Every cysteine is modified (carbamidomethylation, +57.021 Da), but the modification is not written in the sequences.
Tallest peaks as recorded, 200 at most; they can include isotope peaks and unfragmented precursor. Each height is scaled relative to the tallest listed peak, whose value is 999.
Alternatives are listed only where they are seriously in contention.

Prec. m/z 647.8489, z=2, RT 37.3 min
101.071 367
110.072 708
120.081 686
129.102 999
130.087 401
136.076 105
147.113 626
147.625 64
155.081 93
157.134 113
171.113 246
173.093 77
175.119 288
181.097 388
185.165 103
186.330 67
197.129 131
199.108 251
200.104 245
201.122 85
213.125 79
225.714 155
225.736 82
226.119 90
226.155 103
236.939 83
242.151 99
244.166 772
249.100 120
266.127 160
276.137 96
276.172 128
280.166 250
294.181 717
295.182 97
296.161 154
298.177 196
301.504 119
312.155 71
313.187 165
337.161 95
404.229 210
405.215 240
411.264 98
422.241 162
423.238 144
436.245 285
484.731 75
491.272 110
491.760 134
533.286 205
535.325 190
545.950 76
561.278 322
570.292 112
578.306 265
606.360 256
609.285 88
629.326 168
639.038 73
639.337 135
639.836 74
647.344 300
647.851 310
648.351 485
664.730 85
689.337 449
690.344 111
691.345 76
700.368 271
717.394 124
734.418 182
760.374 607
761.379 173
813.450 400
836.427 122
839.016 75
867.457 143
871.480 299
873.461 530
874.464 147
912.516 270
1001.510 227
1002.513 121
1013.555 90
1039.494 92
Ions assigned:
y_1	147.113
y_2	294.181
y_3	422.241
y_4	535.325
y_5	606.360
y_6	734.418
y_7	871.480
y_7(2+)	436.245
b_3	296.161
b_5	561.278
b_6	689.337
b_7	760.374
b_8	873.461
b_9	1001.510
y_1-H2O	129.102
y_1-NH3	130.087
y_2-H2O	276.172
y_3-H2O	404.229
y_3-NH3	405.215
y_6-NH3	717.394
y_8-NH3(2+)	491.760
a_2	197.129
a_5	533.286
p-NH3(2+)	639.337
p(2+)	647.851
internal AQ	200.104
internal IQ	242.151
internal QH	266.127
internal QF	276.137
internal IAQ	313.187
internal AQH	337.161
Imm-Q	101.071
Imm-H	110.072
Imm-F	120.081
y_2 iso1	295.182
p-NH3(2+) iso1	639.836
p(2+) iso1	648.351
b_6 iso1	690.344
b_6 iso2	691.345
b_7 iso1	761.379
b_8 iso1	874.464
b_9 iso1	1002.513
Putative peptide: [-17.0265]-QIAQHQAIQFK
Chance of being right: 0.99
Mods: cyclisation to pyroglutamate on the N-terminus
Elemental formula: C59H91N17O16
Theoretical neutral mass: 1293.6830 Da
Error: +0.2 ppm
Intensity explained: 63%
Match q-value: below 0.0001
Neutral mass: 1293.683 Da
Order not fixed by the main ion series: Q1-A3

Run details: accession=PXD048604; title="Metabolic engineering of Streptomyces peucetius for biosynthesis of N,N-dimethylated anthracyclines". Sample: Streptomyces peucetius subsp. caesius. The digestion used trypsin. The spectra come from Q Exactive HF, and fragmentation was by HCD.